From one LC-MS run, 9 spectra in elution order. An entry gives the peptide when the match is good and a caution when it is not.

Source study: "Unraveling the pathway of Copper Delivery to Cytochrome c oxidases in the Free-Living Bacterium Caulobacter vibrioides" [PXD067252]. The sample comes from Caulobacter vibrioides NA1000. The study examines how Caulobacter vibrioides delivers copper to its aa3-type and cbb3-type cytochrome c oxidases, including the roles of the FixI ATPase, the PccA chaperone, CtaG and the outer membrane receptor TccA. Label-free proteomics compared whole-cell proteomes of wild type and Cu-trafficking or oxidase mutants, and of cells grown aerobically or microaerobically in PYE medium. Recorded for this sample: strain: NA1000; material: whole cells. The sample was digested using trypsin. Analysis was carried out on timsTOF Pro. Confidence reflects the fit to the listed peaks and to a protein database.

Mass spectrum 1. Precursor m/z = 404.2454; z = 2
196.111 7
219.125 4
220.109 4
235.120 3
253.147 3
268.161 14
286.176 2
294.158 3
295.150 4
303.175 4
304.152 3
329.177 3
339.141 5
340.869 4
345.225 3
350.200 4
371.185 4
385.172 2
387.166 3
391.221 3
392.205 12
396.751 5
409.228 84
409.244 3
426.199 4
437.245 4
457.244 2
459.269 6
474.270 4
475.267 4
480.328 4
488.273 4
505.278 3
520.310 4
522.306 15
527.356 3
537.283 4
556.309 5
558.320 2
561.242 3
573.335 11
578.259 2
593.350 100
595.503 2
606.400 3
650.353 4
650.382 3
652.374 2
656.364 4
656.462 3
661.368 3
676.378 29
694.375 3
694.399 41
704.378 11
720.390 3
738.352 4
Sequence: LTALPHR, secure
Chemical formula: C36H62N12O9; Theoretical neutral mass: 806.4763 Da; Organism: Caulobacter vibrioides; Neutral mass: 806.476 Da; Residues whose order the peaks leave open: P5-R7
Interpreted peaks: 593.35 [y5]; 409.23 [y3]; 694.40 [y6]; 676.38 [y6-H2O]; 522.31 [y4]; 268.16 [b3-H2O]; 392.21 [y3-NH3]; 295.15 [y2-NH3]; 253.15 [y4-NH3++]; 235.12 [internal-PH]; 391.22 [y3-H2O]; 505.28 [y4-NH3]; 286.18 [b3]

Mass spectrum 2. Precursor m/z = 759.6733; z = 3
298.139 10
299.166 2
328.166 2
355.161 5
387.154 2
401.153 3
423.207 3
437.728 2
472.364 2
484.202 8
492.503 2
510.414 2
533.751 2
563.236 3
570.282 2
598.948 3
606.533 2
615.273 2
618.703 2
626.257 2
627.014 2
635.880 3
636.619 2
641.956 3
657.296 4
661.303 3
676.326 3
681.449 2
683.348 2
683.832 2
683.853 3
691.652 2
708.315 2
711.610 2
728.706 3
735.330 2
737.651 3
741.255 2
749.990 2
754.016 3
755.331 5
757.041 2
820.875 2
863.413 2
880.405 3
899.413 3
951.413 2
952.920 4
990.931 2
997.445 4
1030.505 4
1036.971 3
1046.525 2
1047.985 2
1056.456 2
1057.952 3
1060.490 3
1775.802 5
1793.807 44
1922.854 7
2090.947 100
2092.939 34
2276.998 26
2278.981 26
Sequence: GEPAEPGFDHSKYDAIGESDR, probable
Chemical formula: C97H141N27O37; Theoretical neutral mass: 2275.9982 Da; Organism: Caulobacter vibrioides; Neutral mass: 2275.998 Da; Residues whose order the peaks leave open: G1-E2, P6-Y13, D14-A15, G17-R21
Interpreted peaks: 2090.95 [y19]; 1793.81 [y16]; 2277.00 [precursor]; 298.14 [internal-EPA]; 484.20 [b5]; 1922.85 [y17]; 1775.80 [y16-H2O]; 355.16 [b4]; 952.92 [y17-H2O++]; 997.45 [y18++]; 563.24 [y5]; 676.33 [y6]; 1036.97 [y19-H2O++]; 708.32 [b13++]

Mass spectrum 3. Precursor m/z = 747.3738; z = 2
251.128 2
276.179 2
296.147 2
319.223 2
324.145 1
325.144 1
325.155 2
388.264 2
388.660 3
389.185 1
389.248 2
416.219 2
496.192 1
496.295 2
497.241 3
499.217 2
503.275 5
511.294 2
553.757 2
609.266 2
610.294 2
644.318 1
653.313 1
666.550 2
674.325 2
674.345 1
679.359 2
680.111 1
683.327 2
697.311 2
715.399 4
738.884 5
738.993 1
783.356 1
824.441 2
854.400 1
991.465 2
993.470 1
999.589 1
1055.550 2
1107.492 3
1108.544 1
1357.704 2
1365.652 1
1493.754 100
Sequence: HWGDRPLEDLQK, probable
Chemical formula: C66H100N20O20; Theoretical neutral mass: 1492.7423 Da; Organism: Caulobacter vibrioides; Neutral mass: 1492.733 Da; Residues whose order the peaks leave open: H1-W2, G3-D4, R5-E8
Interpreted peaks: 1493.75 [precursor]; 503.28 [y4]; 296.15 [a2]; 610.29 [b10++]; 553.76 [b9++]; 674.33 [b11++]; 824.44 [y7-H2O]; 991.47 [b8]; 496.19 [b4]; 324.15 [b2]

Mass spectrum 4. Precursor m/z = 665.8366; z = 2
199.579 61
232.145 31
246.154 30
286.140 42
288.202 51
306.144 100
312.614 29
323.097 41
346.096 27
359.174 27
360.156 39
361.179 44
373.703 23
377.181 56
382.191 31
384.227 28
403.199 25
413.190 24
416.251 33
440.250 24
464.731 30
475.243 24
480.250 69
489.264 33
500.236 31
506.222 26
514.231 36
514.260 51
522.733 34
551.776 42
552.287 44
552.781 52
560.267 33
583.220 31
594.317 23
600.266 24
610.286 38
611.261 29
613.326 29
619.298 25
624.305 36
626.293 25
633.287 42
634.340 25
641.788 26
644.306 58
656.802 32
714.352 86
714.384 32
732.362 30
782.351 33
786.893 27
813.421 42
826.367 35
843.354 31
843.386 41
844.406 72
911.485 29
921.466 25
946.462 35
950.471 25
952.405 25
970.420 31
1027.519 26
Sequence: DLGVESHLVM(ox)SK, probable
Chemical formula: C56H95N15O20S; Theoretical neutral mass: 1329.6599 Da; Organism: Caulobacter vibrioides; Neutral mass: 1329.659 Da; Residues whose order the peaks leave open: D1-L2, S6-L8, V9-K12
Interpreted peaks: 480.25 [y4]; 514.26 [b5]; 286.14 [b3]; 551.78 [y10++]; 946.46 [y8]; 416.25 [y4-CH4SO]; 464.73 [y8-H2O++]; 1027.52 [y9-H2O]

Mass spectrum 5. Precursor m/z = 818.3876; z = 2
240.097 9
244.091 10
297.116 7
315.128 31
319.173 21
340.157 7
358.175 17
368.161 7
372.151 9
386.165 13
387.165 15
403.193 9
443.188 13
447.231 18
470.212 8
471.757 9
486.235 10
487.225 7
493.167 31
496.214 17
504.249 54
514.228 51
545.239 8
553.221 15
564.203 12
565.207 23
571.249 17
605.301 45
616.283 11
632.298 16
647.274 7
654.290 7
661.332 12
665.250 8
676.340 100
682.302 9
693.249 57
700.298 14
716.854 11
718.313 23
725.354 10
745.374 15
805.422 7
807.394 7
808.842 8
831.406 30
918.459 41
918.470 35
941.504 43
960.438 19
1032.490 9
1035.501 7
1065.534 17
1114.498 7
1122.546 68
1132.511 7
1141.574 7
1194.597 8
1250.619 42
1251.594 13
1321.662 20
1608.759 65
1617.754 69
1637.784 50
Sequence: ADQAGAGFLEATGQSGR, secure
Chemical formula: C67H106N22O26; Theoretical neutral mass: 1634.7649 Da; Organism: Caulobacter vibrioides; Neutral mass: 1634.761 Da; Residues whose order the peaks leave open: A1-D2, S15-R17
Interpreted peaks: 676.34 [y7]; 1122.55 [y11]; 504.25 [y5]; 514.23 [b6]; 605.30 [y6]; 1250.62 [y13]; 918.46 [y9]; 315.13 [b3]; 831.41 [b9]; 718.31 [b8]; 319.17 [y3]; 1321.66 [y14]; 960.44 [b10]; 447.23 [y4]; 358.18 [a4]; 571.25 [b7]; 1065.53 [y10]; 496.21 [b6-H2O]; 700.30 [b8-H2O]; 443.19 [b5]; 386.17 [b4]; 661.33 [y14++]; 716.85 [y15-NH3++]; 725.35 [y15++]; 486.24 [y5-H2O]; 244.09 [internal-DQ]; 403.19 [y8++]; 372.15 [internal-DQAG]; 487.23 [y5-NH3]; 297.12 [b3-H2O]; 1114.50 [b12-H2O]; 1132.51 [b12]; 368.16 [b4-H2O]

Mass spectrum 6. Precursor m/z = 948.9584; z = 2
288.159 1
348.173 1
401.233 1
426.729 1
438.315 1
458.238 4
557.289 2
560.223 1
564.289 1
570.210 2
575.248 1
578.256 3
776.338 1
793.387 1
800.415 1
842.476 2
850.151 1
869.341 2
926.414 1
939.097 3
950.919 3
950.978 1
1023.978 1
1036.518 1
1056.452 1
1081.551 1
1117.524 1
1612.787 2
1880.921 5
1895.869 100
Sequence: HDLETGESWSIALPEGR, uncertain
Neutral mass: 1895.902 Da
Interpreted peaks: 458.24 [y4]; 578.26 [b5-H2O]; 842.48 [y8]; 348.17 [b3-H2O]

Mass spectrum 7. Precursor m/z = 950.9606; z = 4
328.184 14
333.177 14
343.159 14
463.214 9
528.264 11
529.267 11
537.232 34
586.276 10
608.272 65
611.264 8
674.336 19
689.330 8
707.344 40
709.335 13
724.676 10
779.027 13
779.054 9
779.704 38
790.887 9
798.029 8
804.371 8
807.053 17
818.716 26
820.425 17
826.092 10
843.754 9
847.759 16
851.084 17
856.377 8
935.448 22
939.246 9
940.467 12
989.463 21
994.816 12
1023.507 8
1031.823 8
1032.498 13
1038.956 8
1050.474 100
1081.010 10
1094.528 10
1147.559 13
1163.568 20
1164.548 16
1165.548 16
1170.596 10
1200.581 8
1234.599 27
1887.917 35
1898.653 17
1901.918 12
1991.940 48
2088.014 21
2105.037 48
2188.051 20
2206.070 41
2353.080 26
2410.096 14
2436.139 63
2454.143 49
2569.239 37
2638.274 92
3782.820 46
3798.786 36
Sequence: DAGVIHIDGGSVTNEDKPADLTM(ox)TLALDDLVAM(ox)GEGK, probable
Chemical formula: C159H262N42O61S2; Theoretical neutral mass: 3799.8132 Da; Organism: Caulobacter vibrioides; Neutral mass: 3799.813 Da; Residues whose order the peaks leave open: D1-V4, I5-I7, D8-G10, S11-D20, M33-G34, E35-K37
Interpreted peaks: 1050.47 [y10]; 2638.27 [b26]; 608.27 [y6]; 2436.14 [b24-H2O]; 2454.14 [b24]; 1991.94 [b20]; 2105.04 [b21]; 2206.07 [b22]; 707.34 [y7]; 537.23 [y5]; 1234.60 [y12]; 818.72 [b24+++]; 2353.08 [b23]; 935.45 [b10]; 989.46 [y19-H2O++]; 2088.01 [b21-NH3]; 2188.05 [b22-H2O]; 1163.57 [y11]; 674.34 [y13++]; 820.43 [y8]; 328.18 [internal-DLV]; 333.18 [y3]; 343.16 [b4]; 1032.50 [y30+++]; 1170.60 [y12-CH4SO]; 1094.53 [b22-H2O++]; 689.33 [y7-H2O]

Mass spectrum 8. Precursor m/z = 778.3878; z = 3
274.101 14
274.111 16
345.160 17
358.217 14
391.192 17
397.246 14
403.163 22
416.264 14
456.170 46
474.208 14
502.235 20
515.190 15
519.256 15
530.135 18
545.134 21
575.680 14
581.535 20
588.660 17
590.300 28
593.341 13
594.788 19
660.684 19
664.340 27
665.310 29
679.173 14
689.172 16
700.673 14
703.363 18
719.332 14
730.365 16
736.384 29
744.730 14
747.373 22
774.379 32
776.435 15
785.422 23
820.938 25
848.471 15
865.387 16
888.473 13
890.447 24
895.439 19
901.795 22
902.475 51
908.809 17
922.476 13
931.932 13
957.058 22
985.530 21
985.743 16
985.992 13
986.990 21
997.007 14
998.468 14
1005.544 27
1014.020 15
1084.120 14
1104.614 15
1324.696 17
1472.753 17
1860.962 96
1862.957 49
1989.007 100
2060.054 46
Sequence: SDAAQGYAVFGYVVEGMDVVKK, probable
Chemical formula: C105H161N25O33S; Theoretical neutral mass: 2332.1409 Da; Organism: Caulobacter vibrioides; Neutral mass: 2332.142 Da; Residues whose order the peaks leave open: S1-A3, V9-E15, G16-K22
Interpreted peaks: 1989.01 [y18]; 1860.96 [y17]; 902.48 [y16++]; 456.17 [b5-NH3]; 2060.05 [y19]; 820.94 [y15++]; 785.42 [y14++]; 403.16 [internal-GMDV]; 776.44 [y7]; 274.10 [b3]; 922.48 [y17-NH3++]

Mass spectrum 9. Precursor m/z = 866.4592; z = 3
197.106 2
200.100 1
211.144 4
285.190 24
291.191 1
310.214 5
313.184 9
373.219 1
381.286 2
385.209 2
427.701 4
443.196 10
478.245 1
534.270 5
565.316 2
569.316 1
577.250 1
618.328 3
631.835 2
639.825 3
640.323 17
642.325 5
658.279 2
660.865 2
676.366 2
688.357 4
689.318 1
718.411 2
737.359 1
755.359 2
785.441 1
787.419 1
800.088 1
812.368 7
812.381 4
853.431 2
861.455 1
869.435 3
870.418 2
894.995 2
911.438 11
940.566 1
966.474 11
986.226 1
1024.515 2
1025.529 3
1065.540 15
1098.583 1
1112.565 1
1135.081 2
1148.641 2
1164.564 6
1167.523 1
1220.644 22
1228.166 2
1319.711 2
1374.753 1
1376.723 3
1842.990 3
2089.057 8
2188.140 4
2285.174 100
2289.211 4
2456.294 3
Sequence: AAGLPVMDSVSHIVPVLVGDPVHC(cam)K, secure
Chemical formula: C115H189N31O33S2; Theoretical neutral mass: 2596.3505 Da; Organism: Caulobacter vibrioides; Neutral mass: 2596.356 Da; Residues whose order the peaks leave open: M7-S11, H12-I13, P15-V16, P21-K25
Interpreted peaks: 2285.17 [y21]; 285.19 [a4]; 1220.64 [y11]; 640.32 [y5]; 911.44 [y8]; 443.20 [internal-PVMD]; 313.18 [b4]; 2089.06 [y19]; 812.37 [y7]; 310.21 [internal-LPV]; 211.14 [internal-LP]; 2188.14 [y20]; 639.83 [b13++]; 1842.99 [b19]; 1024.52 [y9]; 1228.17 [y23++]; 385.21 [internal-LVGD]; 755.36 [y6]; 1319.71 [y12]; 200.10 [b3]; 737.36 [b8-H2O]; 787.42 [b16++]; 785.44 [y14++]; 800.09 [y22+++]